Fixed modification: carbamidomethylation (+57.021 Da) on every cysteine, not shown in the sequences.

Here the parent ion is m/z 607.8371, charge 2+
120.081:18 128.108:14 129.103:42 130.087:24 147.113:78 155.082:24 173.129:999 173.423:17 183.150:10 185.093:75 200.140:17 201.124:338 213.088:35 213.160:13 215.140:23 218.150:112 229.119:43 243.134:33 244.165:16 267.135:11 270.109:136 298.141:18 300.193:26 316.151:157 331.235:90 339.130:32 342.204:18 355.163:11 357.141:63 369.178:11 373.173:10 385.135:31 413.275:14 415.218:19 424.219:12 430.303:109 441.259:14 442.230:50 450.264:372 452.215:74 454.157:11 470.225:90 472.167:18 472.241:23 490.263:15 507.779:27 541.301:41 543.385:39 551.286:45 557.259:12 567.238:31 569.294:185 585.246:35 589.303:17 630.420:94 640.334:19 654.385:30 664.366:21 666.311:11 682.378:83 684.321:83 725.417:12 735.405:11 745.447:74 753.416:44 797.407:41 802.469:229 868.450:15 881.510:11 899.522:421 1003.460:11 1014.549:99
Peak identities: 147.113 = y1, 218.150 = y2, 331.235 = y3, 430.303 = y4, 543.385 = y5, 630.420 = y6, 745.447 = y7, 802.469 = y8, 899.522 = y9, 450.264 = y9 2+, 1014.549 = y10, 507.779 = y10 2+, 201.124 = b2, 316.151 = b3, 470.225 = b5, 129.103 = y1-H2O, 130.087 = y1-NH3, 200.140 = y2-H2O, 413.275 = y4-NH3, 881.510 = y9-H2O, 441.259 = y9-H2O 2+, 298.141 = b3-H2O, 452.215 = b5-H2O, 567.238 = b6-H2O, 173.129 = a2, 442.230 = a5, 155.082 = PG internal, 185.093 = DP-CO internal, 213.088 = DP internal, 213.160 = IV internal, 229.119 = LD internal, 270.109 = DPG internal, 300.193 = SIV internal, 357.141 = PGDS internal, 373.173 = GDSI internal, 385.135 = DPGD internal, 415.218 = DSIV internal, 569.294 = PGDSIV internal
Suggested sequence: SLDPGDSIVIAK, almost certain
PTMs: none
Calculated monoisotopic mass: 1213.6554 Da
Share of listed intensity explained: 84%
Cleavages seen: 10 of 11
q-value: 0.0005
Neutral mass: 1213.660 Da
Order not shown by the fragments: S1-L2

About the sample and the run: Sample origin: Arabidopsis thaliana. Experimental condition: strain: T87 cell line; material: cultured cells; genotype: stably expressing 3xFLAG-10xHis-NRPE1 and GFP; extract: anti-FLAG affinity purified Pol V complex; medium: JPL3 medium. Proteins were digested with trypsin. The peptide ions were fragmented by HCD; the mass spectrometer was Q Exactive.